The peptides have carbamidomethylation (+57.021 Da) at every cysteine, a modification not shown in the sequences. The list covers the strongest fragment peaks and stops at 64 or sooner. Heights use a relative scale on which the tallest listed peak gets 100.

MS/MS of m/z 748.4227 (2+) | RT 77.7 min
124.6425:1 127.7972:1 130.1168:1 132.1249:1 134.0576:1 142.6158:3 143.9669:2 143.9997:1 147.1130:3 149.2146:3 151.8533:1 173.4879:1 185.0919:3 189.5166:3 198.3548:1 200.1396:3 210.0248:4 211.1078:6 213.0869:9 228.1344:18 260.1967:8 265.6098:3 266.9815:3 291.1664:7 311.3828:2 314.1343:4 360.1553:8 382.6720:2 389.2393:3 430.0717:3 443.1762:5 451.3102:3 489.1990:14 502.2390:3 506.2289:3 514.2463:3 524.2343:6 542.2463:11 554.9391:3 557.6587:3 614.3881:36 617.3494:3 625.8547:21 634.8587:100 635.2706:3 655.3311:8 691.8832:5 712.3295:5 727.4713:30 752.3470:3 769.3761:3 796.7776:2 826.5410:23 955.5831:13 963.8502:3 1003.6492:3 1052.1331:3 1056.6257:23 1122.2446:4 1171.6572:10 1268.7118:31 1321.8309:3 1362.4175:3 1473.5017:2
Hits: {"LNPDTEVLPLIGSK": 0.99}
Mods: none
Monoisotopic mass: 1494.8294 Da
Share of listed intensity explained: 76%
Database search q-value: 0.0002
Peak annotations:
124.6425 1 none
127.7972 1 none
130.1168 1 none
132.1249 1 none
134.0576 1 none
142.6158 3 none
143.9669 2 none
143.9997 1 none
147.1130 3 y1
149.2146 3 none
151.8533 1 none
173.4879 1 none
185.0919 3 int(PD-CO)
189.5166 3 none
198.3548 1 none
200.1396 3 a2
210.0248 4 none
211.1078 6 b2-NH3
213.0869 9 int(PD)
228.1344 18 b2
260.1967 8 none
265.6098 3 none
266.9815 3 none
291.1664 7 y3
311.3828 2 none
314.1343 4 int(PDT)
360.1553 8 none
382.6720 2 none
389.2393 3 none
430.0717 3 none
443.1762 5 int(PDTE)
451.3102 3 none
489.1990 14 none
502.2390 3 none
506.2289 3 none
514.2463 3 none
524.2343 6 b5-NH3
542.2463 11 int(PDTEV)
554.9391 3 none
557.6587 3 none
614.3881 36 y6
617.3494 3 none
625.8547 21 y12-H2O++
634.8587 100 y12++
635.2706 3 none
655.3311 8 int(PDTEVL)
691.8832 5 y13++
712.3295 5 none
727.4713 30 y7
752.3470 3 b7-NH3
769.3761 3 b7
796.7776 2 none
826.5410 23 y8
955.5831 13 y9
963.8502 3 none
1003.6492 3 none
1052.1331 3 none
1056.6257 23 y10
1122.2446 4 none
1171.6572 10 y11
1268.7118 31 y12
1321.8309 3 none
1362.4175 3 none
1473.5017 2 none

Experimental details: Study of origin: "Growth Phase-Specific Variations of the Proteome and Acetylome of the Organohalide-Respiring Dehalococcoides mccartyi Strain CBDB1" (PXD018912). The sample comes from Dehalococcoides mccartyi CBDB1. Digestion of the proteins employed trypsin.